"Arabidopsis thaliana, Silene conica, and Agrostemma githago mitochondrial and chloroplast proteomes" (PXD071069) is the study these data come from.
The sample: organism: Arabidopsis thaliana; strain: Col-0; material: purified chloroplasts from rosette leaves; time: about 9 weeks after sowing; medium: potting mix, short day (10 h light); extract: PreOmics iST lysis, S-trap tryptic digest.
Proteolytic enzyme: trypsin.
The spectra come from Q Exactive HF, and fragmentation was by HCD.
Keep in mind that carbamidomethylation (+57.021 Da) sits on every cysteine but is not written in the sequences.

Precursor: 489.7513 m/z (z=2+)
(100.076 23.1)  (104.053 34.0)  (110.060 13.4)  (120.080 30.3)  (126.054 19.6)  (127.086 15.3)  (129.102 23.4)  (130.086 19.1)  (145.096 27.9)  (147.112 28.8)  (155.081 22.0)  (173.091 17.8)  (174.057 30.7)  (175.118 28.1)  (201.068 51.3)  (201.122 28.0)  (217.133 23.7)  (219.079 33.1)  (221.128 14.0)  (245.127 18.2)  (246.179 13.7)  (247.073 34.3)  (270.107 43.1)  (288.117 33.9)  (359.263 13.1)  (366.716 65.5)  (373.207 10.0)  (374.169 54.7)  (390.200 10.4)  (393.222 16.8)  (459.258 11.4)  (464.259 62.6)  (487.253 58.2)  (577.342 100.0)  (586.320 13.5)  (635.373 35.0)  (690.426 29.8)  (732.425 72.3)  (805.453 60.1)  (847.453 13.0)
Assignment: MDPFELVK, probability 99%
PTMs: none | Elemental formula: C45H71N9O13S | Calculated mass: 977.4892 Da | Precursor error: -1.2 ppm | Matched intensity: 44% | Bonds covered: 6 of 7 | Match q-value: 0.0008 | From protein: Phospho-2-dehydro-3-deoxyheptonate aldolase 1, chloroplastic (DHS1, P29976) | Residues: 365-372 | Neutral mass: 977.488 Da
Fragment ions:
y6 732.425
y6++ 366.716
internal PFEL 487.253
internal PFE 374.169
y5 635.373
b2 247.073
immonium M 104.053
a2 219.079
immonium F 120.080
y1 147.112
y1-H2O 129.102
y1-NH3 130.086
y2 246.179
internal PFELV 586.320
y3 359.263
y7 847.453
internal FEL 390.200